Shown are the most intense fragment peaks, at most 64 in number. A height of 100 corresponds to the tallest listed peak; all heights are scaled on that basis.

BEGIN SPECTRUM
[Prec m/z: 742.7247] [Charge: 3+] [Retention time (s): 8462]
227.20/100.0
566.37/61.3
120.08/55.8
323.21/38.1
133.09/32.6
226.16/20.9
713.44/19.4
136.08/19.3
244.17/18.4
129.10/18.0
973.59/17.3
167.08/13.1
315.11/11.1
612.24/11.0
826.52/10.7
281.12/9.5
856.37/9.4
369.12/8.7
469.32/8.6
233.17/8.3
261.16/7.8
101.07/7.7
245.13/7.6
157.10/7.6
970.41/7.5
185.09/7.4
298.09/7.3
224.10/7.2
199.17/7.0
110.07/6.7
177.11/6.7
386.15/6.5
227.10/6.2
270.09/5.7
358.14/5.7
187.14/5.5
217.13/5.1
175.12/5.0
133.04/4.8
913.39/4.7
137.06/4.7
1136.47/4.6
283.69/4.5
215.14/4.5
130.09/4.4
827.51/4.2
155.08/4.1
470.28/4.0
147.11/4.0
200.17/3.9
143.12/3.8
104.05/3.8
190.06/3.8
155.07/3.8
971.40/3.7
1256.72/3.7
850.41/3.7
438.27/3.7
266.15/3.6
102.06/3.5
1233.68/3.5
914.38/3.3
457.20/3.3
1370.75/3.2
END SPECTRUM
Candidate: [+57.0215]-C[+57.0215]PAPEMLGGPSVFIFPPKPK (tentative, 60%)
Precursor neutral mass: 2225.152 Da
Peaks accounted for:
  147.11 y1
  244.17 y2
  469.32 y4
  566.37 y5
  283.69 y5++
  713.44 y6
  826.52 y7
  973.59 y8
  315.11 b2
  386.15 b3
  612.24 b5
  856.37 b7
  913.39 b8
  970.41 b9
  129.10 y1-H2O
  130.09 y1-NH3
  226.16 y2-H2O
  190.06 a1
  266.15 PAP internal
  323.21 PPK internal
  358.14 PEM internal
  470.28 FPPK internal
  102.06 E immonium
  104.05 M immonium
  120.08 F immonium
  133.04 C(cam) immonium

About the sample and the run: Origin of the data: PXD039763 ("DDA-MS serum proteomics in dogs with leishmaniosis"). Origin (species): Canis lupus familiaris. Proteolysis: trypsin. Acquired on Q Exactive.